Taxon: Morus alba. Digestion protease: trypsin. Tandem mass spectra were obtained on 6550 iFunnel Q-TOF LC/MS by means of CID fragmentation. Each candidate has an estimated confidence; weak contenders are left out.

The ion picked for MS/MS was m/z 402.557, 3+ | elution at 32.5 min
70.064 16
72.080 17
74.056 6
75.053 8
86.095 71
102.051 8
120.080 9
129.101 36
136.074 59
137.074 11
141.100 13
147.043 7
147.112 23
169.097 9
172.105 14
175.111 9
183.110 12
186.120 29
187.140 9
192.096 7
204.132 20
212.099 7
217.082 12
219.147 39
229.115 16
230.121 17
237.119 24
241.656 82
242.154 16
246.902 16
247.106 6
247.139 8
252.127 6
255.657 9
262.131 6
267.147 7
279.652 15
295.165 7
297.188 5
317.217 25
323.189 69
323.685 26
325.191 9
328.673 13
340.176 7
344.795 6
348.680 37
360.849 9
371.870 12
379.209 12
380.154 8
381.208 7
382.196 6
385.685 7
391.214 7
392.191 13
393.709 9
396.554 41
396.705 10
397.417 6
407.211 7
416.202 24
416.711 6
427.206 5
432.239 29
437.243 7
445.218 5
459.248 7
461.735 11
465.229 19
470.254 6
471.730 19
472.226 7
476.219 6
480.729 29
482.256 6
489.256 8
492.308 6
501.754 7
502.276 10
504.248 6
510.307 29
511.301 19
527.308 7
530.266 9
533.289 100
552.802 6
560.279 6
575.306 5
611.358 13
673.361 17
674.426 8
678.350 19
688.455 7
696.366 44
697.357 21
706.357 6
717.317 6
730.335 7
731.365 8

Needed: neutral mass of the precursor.
Subtract 1.00728 from the m/z and multiply the result by 3: 1204.649 Da.

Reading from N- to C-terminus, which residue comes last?
K (lysine).

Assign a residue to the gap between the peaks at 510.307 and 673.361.
The separation is 163.054, consistent with tyrosine (Y) at residue mass 163.063.

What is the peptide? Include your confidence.
GKGPGLYTDIGK
P(correct): 0.99

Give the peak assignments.
imm P 70.064, imm L/I 86.095, y1-H2O 129.101, imm Y 136.074, y1 147.112, b2-NH3 169.097, b2 186.120, y2 204.132, internal GPG 212.099, b6-NH3²⁺ 247.139, b6²⁺ 255.657, y5²⁺ 267.147, y3 317.217, b7-NH3²⁺ 328.673, y6²⁺ 348.680, b5-H2O 379.209, prec-H2O³⁺ 396.554, y7-NH3²⁺ 396.705, y4 432.239, b9²⁺ 445.218, y9²⁺ 482.256, b10²⁺ 501.754, b6 510.307, b11²⁺ 530.266, y5 533.289, b7 673.361, y6-H2O 678.350

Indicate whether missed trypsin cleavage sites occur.
1, namely after K2.

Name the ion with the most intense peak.
Peak m/z 533.289 -> y5: the last 5 residues (TDIGK), charge 1+.

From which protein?
Mitochondrial outer membrane protein porin of 34 kDa (L484_001516, W9QZM5, Morus notabilis), residues 2 to 13.

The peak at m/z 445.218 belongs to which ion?
Peak m/z 445.218 -> b9²⁺: the first 9 residues (GKGPGLYTD), charge 2+.